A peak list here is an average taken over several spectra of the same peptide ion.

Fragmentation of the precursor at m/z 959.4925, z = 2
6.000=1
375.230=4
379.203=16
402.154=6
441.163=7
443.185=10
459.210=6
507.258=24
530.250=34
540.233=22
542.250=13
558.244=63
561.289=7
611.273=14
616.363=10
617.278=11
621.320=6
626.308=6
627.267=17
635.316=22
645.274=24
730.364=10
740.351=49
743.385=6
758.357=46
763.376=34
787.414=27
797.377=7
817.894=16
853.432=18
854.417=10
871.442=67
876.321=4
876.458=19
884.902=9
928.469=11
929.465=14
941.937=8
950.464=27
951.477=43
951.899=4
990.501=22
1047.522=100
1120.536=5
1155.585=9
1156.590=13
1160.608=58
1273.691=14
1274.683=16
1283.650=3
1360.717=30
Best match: AGTDGGVSIIGNIQQQGFR (prob. 0.99)
Modifications: none; Backbone bonds with an ion: 12 of 18; Order not fixed by the main ion series: A1-D4, G6-V7, G17-R19
Annotation:
m/z 1047.522: y9
m/z 871.442: b10
m/z 558.244: b7
m/z 1160.608: y10
m/z 740.351: b9-H2O
m/z 758.357: b9
m/z 530.250: a7
m/z 763.376: y6
m/z 1360.717: y12
m/z 950.464: prec-H2O++
m/z 787.414: y15++
m/z 645.274: b8
m/z 507.258: y4
m/z 540.233: b7-H2O
m/z 990.501: y8
m/z 635.316: y5
m/z 876.458: y7
m/z 853.432: b10-H2O
m/z 627.267: b8-H2O
m/z 379.203: y3
m/z 1274.683: y11 isotope
m/z 1273.691: y11
m/z 617.278: a8
m/z 928.469: b11
m/z 730.364: a9
m/z 1155.585: b13
m/z 441.163: b6-H2O
m/z 402.154: b5
m/z 1283.650: b14

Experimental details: The sample material stems from Zea mays. For these spectra the fragmentation method was CID.